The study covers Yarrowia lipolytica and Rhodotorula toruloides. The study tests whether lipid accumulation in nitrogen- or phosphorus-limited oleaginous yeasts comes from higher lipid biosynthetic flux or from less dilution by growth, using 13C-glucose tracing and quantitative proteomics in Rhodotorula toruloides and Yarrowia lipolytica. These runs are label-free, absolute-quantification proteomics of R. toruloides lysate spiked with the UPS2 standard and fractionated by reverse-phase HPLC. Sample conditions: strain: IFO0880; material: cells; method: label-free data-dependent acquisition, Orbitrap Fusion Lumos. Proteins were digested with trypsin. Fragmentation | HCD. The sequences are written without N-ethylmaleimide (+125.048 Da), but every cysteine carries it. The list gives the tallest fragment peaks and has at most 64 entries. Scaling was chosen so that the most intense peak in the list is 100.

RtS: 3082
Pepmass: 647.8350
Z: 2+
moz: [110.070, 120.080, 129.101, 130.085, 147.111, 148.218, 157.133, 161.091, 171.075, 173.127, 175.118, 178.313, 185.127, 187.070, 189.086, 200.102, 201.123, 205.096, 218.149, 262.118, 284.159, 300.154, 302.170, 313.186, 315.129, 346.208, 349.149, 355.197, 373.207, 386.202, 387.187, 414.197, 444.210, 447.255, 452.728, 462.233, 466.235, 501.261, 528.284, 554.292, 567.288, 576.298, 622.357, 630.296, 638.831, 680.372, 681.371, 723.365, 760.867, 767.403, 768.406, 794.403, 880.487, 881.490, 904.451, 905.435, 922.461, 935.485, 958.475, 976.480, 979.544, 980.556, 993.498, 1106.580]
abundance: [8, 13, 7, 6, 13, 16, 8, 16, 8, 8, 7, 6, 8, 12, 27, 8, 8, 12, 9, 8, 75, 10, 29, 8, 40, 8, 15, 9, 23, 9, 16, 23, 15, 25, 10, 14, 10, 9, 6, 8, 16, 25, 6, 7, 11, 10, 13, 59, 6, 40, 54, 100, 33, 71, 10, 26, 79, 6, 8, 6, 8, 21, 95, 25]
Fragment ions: F immonium at 120.080; y1-H2O at 129.101; y1-NH3 at 130.085; y1 at 147.111; int. LA-CO at 157.133; a2 at 161.091; b2-H2O at 171.075; int. LA at 185.127; b2 at 189.086; int. AQ at 200.102; y2-NH3 at 201.123; y2 at 218.149; b3-H2O at 284.159; b3 at 302.170; int. LAQ at 313.186; y3 at 346.208; b4-H2O at 355.197; b4 at 373.207; y4 at 447.255; y8-H2O^2+ at 452.728; b5 at 501.261; b6-H2O at 554.292; y5 at 576.298; precursor-H2O^2+ at 638.831; y6 at 723.365; y7 at 794.403; y8-H2O at 904.451; y8-NH3 at 905.435; y8 at 922.461; y9-NH3 at 976.480; y9 at 993.498; y10 at 1106.580
Peptide call: TSLAQAFETQAK 99%
Formula: C56H91N15O20
Error: -0.8 ppm
Measured neutral mass: 1293.655 Da
Cleavage: one end was not made by the enzyme